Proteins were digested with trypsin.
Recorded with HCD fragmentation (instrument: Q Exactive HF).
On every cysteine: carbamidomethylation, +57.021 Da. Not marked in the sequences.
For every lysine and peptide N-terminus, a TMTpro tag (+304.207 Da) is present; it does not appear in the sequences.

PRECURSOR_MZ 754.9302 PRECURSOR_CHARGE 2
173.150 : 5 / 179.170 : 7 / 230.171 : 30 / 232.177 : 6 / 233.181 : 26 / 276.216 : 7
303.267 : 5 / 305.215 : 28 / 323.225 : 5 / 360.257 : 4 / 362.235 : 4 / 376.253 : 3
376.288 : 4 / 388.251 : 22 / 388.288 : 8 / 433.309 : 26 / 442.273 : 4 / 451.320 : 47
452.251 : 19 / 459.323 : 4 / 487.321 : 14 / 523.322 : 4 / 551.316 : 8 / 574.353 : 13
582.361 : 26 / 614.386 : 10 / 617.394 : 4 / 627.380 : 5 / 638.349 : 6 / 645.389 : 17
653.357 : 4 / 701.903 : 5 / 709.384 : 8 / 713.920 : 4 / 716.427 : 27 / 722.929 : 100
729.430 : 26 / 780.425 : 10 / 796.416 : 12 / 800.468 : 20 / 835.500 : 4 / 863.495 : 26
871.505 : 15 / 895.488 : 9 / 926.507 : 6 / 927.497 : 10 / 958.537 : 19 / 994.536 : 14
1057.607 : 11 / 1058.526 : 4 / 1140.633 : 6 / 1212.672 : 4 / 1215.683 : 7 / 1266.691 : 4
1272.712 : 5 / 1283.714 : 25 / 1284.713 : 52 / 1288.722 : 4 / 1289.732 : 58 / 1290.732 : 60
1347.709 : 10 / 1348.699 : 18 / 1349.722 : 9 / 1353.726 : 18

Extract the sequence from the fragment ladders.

Precursor at m/z 754.9302 and 2+, hence neutral mass 1507.846 Da.

y ladder from the C-terminus, baseline water + proton = 19.018:
y1 451.320: +432.302 = K(+304.21)
y2 582.361: +131.041 = M
y3 729.430: +147.069 = F
y4 800.468: +71.038 = A
y5 871.505: +71.037 = A
y6 958.537: +87.032 = S
y7 1057.607: +99.070 = V
MH+ - last y ion: 451.25 = M(+15.99) with the terminal +304.21

Stepping through the b ions from the N-terminus, beginning from a proton (1.007):
b1 452.251: +451.244 = M(+15.99) with the terminal +304.21
b2 551.316: +99.065 = V
b3 638.349: +87.033 = S
b4 709.384: +71.035 = A
b5 780.425: +71.041 = A
b6 927.497: +147.072 = F
b7 1058.526: +131.029 = M
From the final b ion to the full peptide (MH+, water subtracted): 432.32 = K(+304.21)

So the match is M(ox)VSAAFMK, and its mass works out to 1507.839 Da.

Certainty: firm, 99%
What each peak is:
| m/z | ion |
|---|---|
| 305.215 | whole tag |
| 433.309 | y1-H2O |
| 451.320 | y1 |
| 452.251 | b1 |
| 487.321 | b2-CH4SO |
| 523.322 | a2 |
| 551.316 | b2 |
| 574.353 | b3-CH4SO |
| 582.361 | y2 |
| 638.349 | b3 |
| 645.389 | b4-CH4SO |
| 709.384 | b4 |
| 716.427 | b5-CH4SO |
| 722.929 | precursor-CH4SO++ |
| 729.430 | y3 |
| 780.425 | b5 |
| 800.468 | y4 |
| 863.495 | b6-CH4SO |
| 871.505 | y5 |
| 927.497 | b6 |
| 958.537 | y6 |
| 994.536 | b7-CH4SO |
| 1057.607 | y7 |
| 1058.526 | b7 |